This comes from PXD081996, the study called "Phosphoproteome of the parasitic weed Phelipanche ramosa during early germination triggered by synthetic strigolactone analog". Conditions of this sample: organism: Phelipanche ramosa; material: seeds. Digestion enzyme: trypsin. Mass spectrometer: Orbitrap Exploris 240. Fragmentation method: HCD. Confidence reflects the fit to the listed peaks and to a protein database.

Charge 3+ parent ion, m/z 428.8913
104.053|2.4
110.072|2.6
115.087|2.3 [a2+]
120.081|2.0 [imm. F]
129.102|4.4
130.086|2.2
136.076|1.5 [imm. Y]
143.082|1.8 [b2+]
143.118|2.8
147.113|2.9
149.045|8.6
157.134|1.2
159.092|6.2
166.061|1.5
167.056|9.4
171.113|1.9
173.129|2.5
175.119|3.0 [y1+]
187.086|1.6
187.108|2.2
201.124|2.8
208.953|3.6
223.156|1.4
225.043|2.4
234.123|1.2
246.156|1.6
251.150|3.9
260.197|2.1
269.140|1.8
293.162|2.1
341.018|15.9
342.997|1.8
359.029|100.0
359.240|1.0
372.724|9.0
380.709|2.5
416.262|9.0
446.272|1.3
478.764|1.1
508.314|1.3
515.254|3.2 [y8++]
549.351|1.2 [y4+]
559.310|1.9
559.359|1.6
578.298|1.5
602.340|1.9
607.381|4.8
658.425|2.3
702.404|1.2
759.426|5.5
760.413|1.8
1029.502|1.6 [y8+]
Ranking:
1) AALSDDYFVKR, probable
Elemental formula: C58H89N15O18
Theoretical neutral mass: 1283.6510 Da
Explained intensity: 6%
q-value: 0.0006
Neutral mass: 1283.652 Da